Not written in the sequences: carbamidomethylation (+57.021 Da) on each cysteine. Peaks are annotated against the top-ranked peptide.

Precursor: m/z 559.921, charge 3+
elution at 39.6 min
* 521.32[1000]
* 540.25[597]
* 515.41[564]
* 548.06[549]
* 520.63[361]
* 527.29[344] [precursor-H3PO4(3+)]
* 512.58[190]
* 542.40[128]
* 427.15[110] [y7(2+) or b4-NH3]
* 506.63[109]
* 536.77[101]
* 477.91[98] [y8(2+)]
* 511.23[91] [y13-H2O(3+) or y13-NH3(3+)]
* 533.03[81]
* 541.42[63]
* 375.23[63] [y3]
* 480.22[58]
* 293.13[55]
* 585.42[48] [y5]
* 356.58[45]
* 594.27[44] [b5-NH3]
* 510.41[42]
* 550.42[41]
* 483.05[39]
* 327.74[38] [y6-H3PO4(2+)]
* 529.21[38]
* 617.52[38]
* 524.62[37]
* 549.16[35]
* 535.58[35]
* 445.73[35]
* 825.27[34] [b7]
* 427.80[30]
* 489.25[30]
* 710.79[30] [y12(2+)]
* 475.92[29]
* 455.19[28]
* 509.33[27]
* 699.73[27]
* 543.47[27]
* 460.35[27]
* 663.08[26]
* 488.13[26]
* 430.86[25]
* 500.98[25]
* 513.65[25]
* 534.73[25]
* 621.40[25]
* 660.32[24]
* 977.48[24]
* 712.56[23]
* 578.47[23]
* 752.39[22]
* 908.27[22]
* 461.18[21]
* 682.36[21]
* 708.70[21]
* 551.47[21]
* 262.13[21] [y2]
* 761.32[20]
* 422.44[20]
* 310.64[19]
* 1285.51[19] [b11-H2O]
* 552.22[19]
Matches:
1) EKADS[Phospho]LTTS[Phospho]PILSR 85%
2) other 15%
Modified residues: phosphorylation on S5 and phosphorylation on S9; Chemical formula: C64H114N18O30P2; Monoisotopic mass: 1676.7423 Da; Explained intensity: 16%; Bond coverage: 6 of 13; Protein: Protein inturned (Intu, Q059U7); Location: 670-683; Organism: Mus musculus; Order not shown by the fragments: E1-K2, A3-L6, T8-S9, P10-I11, S13-R14

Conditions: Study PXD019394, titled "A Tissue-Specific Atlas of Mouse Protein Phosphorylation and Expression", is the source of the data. The sample under study is from Mus musculus. The digest was prepared with trypsin. Fragmentation was carried out by CID, with LTQ Orbitrap as the instrument. Fragment masses are of low resolution, good to about 0.5 m/z.